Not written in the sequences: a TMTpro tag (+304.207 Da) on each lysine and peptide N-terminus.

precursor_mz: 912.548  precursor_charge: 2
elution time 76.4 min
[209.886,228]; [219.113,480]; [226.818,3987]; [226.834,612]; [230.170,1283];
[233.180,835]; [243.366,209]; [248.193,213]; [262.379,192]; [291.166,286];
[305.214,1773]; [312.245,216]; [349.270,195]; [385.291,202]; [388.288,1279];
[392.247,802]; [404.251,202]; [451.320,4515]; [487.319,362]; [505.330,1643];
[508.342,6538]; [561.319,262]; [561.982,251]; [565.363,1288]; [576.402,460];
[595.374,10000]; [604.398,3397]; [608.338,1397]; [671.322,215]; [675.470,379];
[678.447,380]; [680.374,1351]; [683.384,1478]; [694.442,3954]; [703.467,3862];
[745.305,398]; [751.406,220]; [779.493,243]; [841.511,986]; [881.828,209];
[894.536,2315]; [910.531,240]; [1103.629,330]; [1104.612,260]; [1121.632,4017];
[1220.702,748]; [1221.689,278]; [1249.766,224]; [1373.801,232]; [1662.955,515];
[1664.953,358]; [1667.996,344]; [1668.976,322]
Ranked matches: {"SLVVPNMTLNK": "99%"}
PTMs: only the fixed ones | Cleavages seen: 9 of 10 | Order not fixed by the main ion series: P5-N6
Labelled peaks:
[209.886,228] "?"; [219.113,480] "?"; [226.818,3987] "?"; [226.834,612] "?"; [230.170,1283] "?";
[233.180,835] "?"; [243.366,209] "?"; [248.193,213] "?"; [262.379,192] "?"; [291.166,286] "?";
[305.214,1773] "tag ion"; [312.245,216] "?"; [349.270,195] "?"; [385.291,202] "?"; [388.288,1279] "?";
[392.247,802] "b1"; [404.251,202] "?"; [451.320,4515] "y1"; [487.319,362] "b2-H2O"; [505.330,1643] "b2";
[508.342,6538] "?"; [561.319,262] "y7(2+)"; [561.982,251] "?"; [565.363,1288] "y2"; [576.402,460] "a3";
[595.374,10000] "?"; [604.398,3397] "b3"; [608.338,1397] "?"; [671.322,215] "int. PNMTLN"; [675.470,379] "a4";
[678.447,380] "y3"; [680.374,1351] "?"; [683.384,1478] "?"; [694.442,3954] "?"; [703.467,3862] "b4";
[745.305,398] "?"; [751.406,220] "?"; [779.493,243] "y4"; [841.511,986] "?"; [881.828,209] "?";
[894.536,2315] "?"; [910.531,240] "y5"; [1103.629,330] "y7-H2O"; [1104.612,260] "y7-NH3"; [1121.632,4017] "y7";
[1220.702,748] "y8"; [1221.689,278] "?"; [1249.766,224] "?"; [1373.801,232] "?"; [1662.955,515] "?";
[1664.953,358] "?"; [1667.996,344] "?"; [1668.976,322] "?"

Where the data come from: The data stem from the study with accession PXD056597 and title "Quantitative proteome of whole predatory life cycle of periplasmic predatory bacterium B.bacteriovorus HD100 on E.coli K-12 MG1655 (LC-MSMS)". Derived from Bdellovibrio bacteriovorus HD100. Sample details: strain: HD100 and K-12 MG1655; material: cell pellet; genotype: wild type; medium: Ca/HEPES buffer. Digestion of the proteins employed trypsin. For these measurements the instrument was Orbitrap Fusion Lumos.